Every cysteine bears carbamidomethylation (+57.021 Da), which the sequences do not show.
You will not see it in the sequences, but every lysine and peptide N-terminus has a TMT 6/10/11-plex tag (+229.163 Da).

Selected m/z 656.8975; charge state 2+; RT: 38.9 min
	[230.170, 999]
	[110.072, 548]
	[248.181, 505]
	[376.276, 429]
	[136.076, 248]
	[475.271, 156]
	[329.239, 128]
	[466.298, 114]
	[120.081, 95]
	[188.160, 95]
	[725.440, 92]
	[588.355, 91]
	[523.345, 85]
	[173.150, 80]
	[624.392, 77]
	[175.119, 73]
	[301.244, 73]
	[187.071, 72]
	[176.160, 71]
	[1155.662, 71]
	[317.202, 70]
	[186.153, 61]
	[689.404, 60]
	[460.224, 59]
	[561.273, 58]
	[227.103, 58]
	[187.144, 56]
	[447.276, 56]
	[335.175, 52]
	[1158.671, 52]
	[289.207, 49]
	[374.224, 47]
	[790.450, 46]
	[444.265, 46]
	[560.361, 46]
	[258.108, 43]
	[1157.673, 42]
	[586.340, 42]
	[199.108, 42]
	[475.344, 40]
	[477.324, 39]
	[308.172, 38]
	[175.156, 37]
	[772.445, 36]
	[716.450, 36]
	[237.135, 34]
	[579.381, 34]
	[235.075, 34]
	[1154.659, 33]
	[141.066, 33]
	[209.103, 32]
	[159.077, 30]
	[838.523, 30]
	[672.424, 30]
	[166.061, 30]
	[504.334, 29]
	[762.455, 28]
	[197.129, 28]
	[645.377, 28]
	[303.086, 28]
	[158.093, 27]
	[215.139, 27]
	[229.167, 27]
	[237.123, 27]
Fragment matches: 376.276 = y1 +K; 523.345 = y2 +F; 624.392 = y3 +T; 725.440 = y4 +T; 838.523 = y5 +I; 317.202 = b1 +S; 374.224 = b2 +G; 475.271 = b3 +T; 588.355 = b4 +I; 689.404 = b5 +T; 790.450 = b6 +T; 772.445 = b6-H2O; 289.207 = a1; 447.276 = a3; 560.361 = a4; 762.455 = a6; 120.081 = imm F; 230.170 = tag ion
Peptide: SGTITTFK (firm)
Molecular formula: C54[13C]8H103N11[15N]2O17
Monoisotopic mass: 1311.7804 Da
Explained intensity: 42%
Bonds covered: 7 of 7
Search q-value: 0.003
Taxon: Plasmodium falciparum
Measured neutral mass: 1311.780 Da

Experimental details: This sample is of Plasmodium falciparum origin. The proteins had been digested by trypsin. MS2 spectra: HCD, acquired on Q Exactive.